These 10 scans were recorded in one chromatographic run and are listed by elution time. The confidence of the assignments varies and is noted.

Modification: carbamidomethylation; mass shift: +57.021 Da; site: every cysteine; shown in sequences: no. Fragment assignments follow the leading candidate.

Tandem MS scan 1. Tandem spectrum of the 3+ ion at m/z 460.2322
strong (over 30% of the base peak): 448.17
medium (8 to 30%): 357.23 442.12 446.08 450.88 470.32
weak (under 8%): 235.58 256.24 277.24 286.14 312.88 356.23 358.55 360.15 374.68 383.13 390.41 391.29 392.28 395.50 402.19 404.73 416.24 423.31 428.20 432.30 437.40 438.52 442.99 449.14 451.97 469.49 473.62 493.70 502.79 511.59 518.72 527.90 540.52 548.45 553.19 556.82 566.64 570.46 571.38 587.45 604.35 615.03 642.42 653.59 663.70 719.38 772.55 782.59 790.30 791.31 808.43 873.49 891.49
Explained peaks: 357.23 y3; 470.32 y4; 571.38 y5; 404.73 b8++; 432.30 b4-H2O; 719.38 b7-H2O; 790.30 b8-H2O; 891.49 b9-H2O; 446.08 b9-H2O++; 502.79 b10-H2O++; 791.31 b8-H2O isotope
What it could be: {"EGR[+10.0083]PGDDATLTAR[+10.0083]": "75%"}
Observed mass: 1377.675 Da

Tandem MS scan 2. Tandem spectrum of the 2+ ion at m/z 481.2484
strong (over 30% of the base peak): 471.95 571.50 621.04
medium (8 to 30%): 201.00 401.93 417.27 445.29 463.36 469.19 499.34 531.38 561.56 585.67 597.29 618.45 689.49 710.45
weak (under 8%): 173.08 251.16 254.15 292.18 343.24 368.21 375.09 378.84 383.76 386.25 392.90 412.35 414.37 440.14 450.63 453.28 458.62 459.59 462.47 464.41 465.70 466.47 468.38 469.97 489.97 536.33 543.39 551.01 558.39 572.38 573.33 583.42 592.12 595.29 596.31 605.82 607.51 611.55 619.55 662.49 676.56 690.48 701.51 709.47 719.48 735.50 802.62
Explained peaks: 386.25 y3; 499.34 y4; 662.49 y5; 719.48 y6; 463.36 b4; 445.29 b4-H2O; 558.39 b5-H2O; 471.95 prec-H2O++; 464.41 b4 isotope
What it could be: {"EIGYICAK[+8.0142]": "98%"}
Elemental formula: C36[13C]6H68N8[15N]2O13S
Calculated mass: 960.4830 Da
Matched intensity: 24%
Bond coverage: 4 of 7
Source protein: Methionine aminopeptidase (map, P0A078)
Location: 14-21
Observed mass: 960.482 Da

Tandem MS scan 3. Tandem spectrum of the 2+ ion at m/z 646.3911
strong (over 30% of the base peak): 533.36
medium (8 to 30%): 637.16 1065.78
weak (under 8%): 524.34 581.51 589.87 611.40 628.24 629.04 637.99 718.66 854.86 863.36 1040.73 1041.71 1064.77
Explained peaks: 1065.78 y9; 533.36 y9++; 524.34 y9-H2O++; 637.16 prec-H2O++
What it could be: {"IIPSYHALIVR[+10.0083]": "80%"}
Observed mass: 1290.768 Da

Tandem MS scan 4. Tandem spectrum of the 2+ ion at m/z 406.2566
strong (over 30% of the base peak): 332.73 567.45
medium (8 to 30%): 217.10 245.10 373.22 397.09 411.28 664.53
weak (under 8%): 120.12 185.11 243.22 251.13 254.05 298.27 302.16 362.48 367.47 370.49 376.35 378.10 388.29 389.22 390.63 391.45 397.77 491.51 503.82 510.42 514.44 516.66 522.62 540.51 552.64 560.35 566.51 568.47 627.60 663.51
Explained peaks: 185.11 y1; 298.27 y2; 411.28 y3; 510.42 y4; 567.45 y5; 664.53 y6; 332.73 y6++; 245.10 b2; 302.16 b3; 217.10 a2; 373.22 a4; 397.09 prec-H2O++; 568.47 y5 isotope
What it could be: {"FPGVLIR[+10.0083]": "99%"}
Elemental formula: C33[13C]6H64N6[15N]4O8
Calculated mass: 810.4991 Da
Matched intensity: 81%
Bond coverage: 6 of 6
Source protein: Capsular polysaccharide synthesis enzyme CapG (capG, A0A0H3K5M7)
Location: 294-300
Observed mass: 810.499 Da

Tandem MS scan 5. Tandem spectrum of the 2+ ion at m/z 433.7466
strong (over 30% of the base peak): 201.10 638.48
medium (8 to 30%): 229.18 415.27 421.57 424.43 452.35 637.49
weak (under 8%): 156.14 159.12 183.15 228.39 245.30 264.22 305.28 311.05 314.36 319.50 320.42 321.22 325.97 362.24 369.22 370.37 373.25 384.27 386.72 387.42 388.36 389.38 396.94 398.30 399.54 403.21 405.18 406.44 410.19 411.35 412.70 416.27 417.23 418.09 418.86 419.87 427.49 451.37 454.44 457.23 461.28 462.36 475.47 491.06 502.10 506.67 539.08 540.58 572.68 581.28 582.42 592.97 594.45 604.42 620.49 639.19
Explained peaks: nothing assigned
What it could be: no confident match
Observed mass: 865.479 Da

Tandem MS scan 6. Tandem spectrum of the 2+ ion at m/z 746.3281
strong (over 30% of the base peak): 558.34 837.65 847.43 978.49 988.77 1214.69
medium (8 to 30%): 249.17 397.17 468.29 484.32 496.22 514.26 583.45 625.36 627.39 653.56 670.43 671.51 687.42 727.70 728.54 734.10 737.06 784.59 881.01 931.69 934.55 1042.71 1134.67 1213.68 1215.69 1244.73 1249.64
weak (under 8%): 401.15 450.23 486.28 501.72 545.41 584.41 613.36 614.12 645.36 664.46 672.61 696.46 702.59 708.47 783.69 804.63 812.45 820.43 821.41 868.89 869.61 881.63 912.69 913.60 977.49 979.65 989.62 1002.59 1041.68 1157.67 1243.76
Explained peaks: 558.34 y4; 687.42 y5; 847.43 y6; 978.49 y7; 1134.67 y9; 1249.64 y10; 625.36 y10++; 514.26 b5; 645.36 b6; 934.55 b8; 670.43 y5-NH3; 397.17 b4-H2O; 496.22 b5-H2O; 627.39 b6-H2O; 486.28 a5; 979.65 y7 isotope
What it could be: {"EIDGVMCEPFER[+10.0083]": "99%"}
Elemental formula: C56[13C]6H96N12[15N]4O22S2
Calculated mass: 1490.6409 Da
Matched intensity: 38%
Bond coverage: 6 of 11
Source protein: Large ribosomal subunit assembly factor BipA (bipA, A0A0H3KC48)
Location: 394-405
Observed mass: 1490.642 Da

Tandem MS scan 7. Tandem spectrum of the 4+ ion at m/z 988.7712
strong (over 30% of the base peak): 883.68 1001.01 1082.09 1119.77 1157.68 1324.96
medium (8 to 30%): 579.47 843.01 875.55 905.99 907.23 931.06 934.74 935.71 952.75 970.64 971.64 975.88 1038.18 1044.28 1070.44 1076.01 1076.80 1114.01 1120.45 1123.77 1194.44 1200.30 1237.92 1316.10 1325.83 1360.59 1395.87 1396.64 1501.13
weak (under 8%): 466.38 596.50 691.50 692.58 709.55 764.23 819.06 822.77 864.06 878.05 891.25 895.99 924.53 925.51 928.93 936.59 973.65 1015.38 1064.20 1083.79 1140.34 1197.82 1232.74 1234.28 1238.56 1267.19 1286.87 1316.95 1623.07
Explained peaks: 875.55 y7; 1083.79 y19++; 1140.34 y20++; 1232.74 y22++; 1324.96 y24++; 883.68 y24+++; 1360.59 y25++; 907.23 y25+++; 1395.87 y26++; 931.06 y26+++; 1501.13 y28++; 1001.01 y28+++; 1044.28 y29+++; 1082.09 y30+++; 1119.77 y31+++; 1157.68 y32+++; 1200.30 y33+++; 596.50 b5; 709.55 b6; 952.75 b8; 1123.77 b31+++; 1267.19 y23-H2O++; 466.38 b4-NH3; 579.47 b5-NH3; 691.50 b6-H2O; 1286.87 b12-H2O; 924.53 a8; 1237.92 y34+++ or b34+++
What it could be: {"QLLQIINEPLAAPSANLSGR[+10.0083]PSPTTFNHVYQDLNGR[+10.0083]": "90%"}
Elemental formula: C161[13C]12H275N43[15N]8O54
Calculated mass: 3951.0506 Da
Matched intensity: 63%
Bond coverage: 14 of 35
Source protein: Threonylcarbamoyl-AMP synthase (NWMN_2020, A0A0H3K9Q8)
Location: 136-171
Observed mass: 3951.056 Da

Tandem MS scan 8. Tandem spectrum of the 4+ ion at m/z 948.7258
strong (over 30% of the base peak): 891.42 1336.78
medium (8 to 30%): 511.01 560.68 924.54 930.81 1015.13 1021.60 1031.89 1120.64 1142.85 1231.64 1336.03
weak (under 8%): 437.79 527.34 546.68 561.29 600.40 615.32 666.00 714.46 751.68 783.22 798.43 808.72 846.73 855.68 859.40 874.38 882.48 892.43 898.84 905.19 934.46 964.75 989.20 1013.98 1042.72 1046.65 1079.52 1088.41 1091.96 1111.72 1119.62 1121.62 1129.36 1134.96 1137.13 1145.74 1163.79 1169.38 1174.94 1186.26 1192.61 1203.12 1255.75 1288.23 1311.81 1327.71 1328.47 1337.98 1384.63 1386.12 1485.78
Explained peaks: 891.42 y7; 964.75 y17++; 1015.13 y18++; 1145.74 y20++; 1203.12 y21++; 1231.64 y22++; 1288.23 y23++; 1336.78 y24++; 615.32 b5; 714.46 b6; 874.38 b7; 1021.60 b8; 511.01 b8++; 1120.64 b9; 560.68 b9++; 1485.78 b13-NH3; 892.43 y7 isotope; 1121.62 b9 isotope
What it could be: {"R[+10.0083]HPVDVCFVPIGDNFTMGIDDASYAINEFIK[+8.0142]PK[+8.0142]": "90%"}
Elemental formula: C152[13C]18H257N35[15N]8O50S2
Calculated mass: 3790.8698 Da
Matched intensity: 61%
Bond coverage: 12 of 32
Source protein: UPF0173 metal-dependent hydrolase NWMN_1601 (NWMN_1601, A6QHP1)
Location: 157-189
Observed mass: 3790.874 Da

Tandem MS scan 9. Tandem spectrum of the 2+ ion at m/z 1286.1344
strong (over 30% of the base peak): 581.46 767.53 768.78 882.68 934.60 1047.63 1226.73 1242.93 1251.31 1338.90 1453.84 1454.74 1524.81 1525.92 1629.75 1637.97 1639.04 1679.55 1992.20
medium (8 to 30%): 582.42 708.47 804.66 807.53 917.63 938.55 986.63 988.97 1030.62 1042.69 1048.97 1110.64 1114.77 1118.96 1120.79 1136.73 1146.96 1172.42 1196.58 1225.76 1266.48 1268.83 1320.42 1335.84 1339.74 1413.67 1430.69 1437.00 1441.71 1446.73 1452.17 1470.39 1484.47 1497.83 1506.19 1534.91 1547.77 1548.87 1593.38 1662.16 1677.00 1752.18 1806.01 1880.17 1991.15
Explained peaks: 581.46 y5; 767.53 y6; 882.68 y7; 1110.64 y9; 1225.76 y10; 1338.90 y11; 1453.84 y12; 1524.81 y13; 1637.97 y14; 1114.77 y19++; 934.60 b8; 1047.63 b9; 1991.15 b17; 917.63 b8-NH3; 1030.62 b9-NH3; 582.42 y5 isotope; 1339.74 y11 isotope; 1454.74 y12 isotope; 1525.92 y13 isotope
What it could be: {"ITEYADQLLADLDDLDWPESLK[+8.0142]": "90%"}
Elemental formula: C109[13C]6H175N23[15N]2O41
Calculated mass: 2570.2519 Da
Matched intensity: 43%
Bond coverage: 10 of 21
Source protein: Leucine--tRNA ligase (leuS, A6QHU1)
Location: 195-216
Observed mass: 2570.254 Da

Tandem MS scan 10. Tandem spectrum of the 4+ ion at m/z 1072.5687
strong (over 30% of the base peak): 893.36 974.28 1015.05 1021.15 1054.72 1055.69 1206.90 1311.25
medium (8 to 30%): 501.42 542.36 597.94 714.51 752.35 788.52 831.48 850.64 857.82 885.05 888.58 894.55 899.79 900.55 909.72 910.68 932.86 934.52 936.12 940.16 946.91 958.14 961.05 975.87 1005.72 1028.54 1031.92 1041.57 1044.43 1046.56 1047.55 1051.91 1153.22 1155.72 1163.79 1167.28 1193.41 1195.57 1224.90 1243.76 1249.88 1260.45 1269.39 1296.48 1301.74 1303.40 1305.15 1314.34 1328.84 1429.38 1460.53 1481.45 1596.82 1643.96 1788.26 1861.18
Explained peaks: nothing assigned
What it could be: not identified
Observed mass: 4286.246 Da

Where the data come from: Sample origin: Staphylococcus aureus subsp. aureus str. Newman. Digest: trypsin. Note that fragmentation was by CID. The fragment scans are low resolution (about ±0.5 m/z).